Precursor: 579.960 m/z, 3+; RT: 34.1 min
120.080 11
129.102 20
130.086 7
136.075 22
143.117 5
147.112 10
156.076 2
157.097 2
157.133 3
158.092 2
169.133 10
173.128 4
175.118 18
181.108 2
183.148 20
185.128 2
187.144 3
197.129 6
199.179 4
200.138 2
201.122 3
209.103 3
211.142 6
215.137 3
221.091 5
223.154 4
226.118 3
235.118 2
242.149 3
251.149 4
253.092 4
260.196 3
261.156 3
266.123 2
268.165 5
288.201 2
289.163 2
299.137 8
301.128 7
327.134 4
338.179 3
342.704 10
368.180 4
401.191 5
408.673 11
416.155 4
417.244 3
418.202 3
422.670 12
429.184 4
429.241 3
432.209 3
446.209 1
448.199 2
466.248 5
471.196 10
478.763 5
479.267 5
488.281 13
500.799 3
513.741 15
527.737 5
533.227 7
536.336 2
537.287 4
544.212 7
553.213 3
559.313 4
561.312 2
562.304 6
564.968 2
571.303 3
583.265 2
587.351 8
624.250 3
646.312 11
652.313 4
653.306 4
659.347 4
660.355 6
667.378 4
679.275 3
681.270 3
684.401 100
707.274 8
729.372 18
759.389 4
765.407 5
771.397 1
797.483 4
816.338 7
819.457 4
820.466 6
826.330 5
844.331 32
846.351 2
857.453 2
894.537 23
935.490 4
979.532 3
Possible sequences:
- YGAHN(deam)YHPLPVALER (99%)
Monoisotopic mass: 1736.8635 Da
Source protein: Ornithine aminotransferase, mitochondrial (OAT, P04181)
Protein positions: 50-64
Peak labels: {"y1": 175.118, "y3": 417.244, "y4": 488.281, "y5": 587.351, "y6": 684.401, "y6^2+": 342.704, "y7": 797.483, "y8": 894.537, "y13^2+": 759.389, "b2": 221.091, "b4": 429.184, "b5": 544.212, "b6": 707.274, "b7": 844.331, "b7^2+": 422.670, "b8^2+": 471.196, "b9^2+": 527.737, "y1-17": 158.092, "y6-17": 667.378, "b7-18": 826.330, "b12-18^2+": 652.313, "a4": 401.191, "a6": 679.275, "a7": 816.338, "int(AL-28)": 157.133, "int(PV-28)": 169.133, "int(AH-28)": 181.108, "int(PL-28)": 183.148, "int(AL)": 185.128, "int(PV)": 197.129, "int(AH)": 209.103, "int(PL)": 211.142, "int(HP)": 235.118, "int(HN(deam))": 253.092, "int(GAH)": 266.123, "int(PVA)": 268.165, "int(YH)": 301.128, "int(HN(deam)Y)": 416.155, "int(HN(deam)YH)": 553.213, "Imm-Y": 136.075}

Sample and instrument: Biological source: Homo sapiens. Sample conditions: run type: fraction series; strain: HEK293; material: cells; dose: 1 mg peptide; fraction: 04. The digestion used trypsin. Which fragmentation method? HCD.